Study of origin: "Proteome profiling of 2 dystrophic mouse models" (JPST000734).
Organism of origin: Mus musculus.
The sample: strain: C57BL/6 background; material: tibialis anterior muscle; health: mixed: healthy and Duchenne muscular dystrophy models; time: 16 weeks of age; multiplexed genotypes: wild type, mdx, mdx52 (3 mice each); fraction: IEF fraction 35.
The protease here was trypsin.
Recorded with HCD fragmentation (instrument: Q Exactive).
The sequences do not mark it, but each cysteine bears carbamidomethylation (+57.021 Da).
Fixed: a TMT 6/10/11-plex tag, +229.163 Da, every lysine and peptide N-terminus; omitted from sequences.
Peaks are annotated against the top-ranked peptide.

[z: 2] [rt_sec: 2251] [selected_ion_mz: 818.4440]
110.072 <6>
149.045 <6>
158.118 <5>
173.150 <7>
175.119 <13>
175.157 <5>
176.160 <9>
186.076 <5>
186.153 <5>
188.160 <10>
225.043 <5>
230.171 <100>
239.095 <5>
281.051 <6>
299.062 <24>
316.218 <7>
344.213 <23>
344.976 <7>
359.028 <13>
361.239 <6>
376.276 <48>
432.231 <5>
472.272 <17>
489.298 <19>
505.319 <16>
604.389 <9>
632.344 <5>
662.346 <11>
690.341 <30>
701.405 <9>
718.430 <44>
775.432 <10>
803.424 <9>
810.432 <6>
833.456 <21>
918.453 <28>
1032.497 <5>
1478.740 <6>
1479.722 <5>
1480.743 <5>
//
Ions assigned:
| m/z | ion |
|---|---|
| 230.171 | whole tag |
| 316.218 | a1 |
| 344.213 | b1 |
| 376.276 | y1 |
| 472.272 | b2 |
| 505.319 | y2 |
| 604.389 | y3 |
| 662.346 | a3 |
| 690.341 | b3 |
| 701.405 | y4-NH3 |
| 718.430 | y4 |
| 775.432 | a4 |
| 803.424 | b4 |
| 833.456 | y5 |
| 918.453 | b5 |
| 1032.497 | b6 |
Proposed peptides:
- NQW(+31.99)IDNVEK (90%)
Modified residues: dioxidation on W3
Formula: C66[13C]8H116N16[15N]2O23
Calculated monoisotopic mass: 1634.8670 Da
Precursor error: +4.0 ppm
Share of listed intensity explained: 67%
Cleavages seen: 8 of 8
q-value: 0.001
From protein: Vinculin (Vcl, Q64727)
Protein positions: 700-708
Organism: Mus musculus
Neutral mass: 1634.873 Da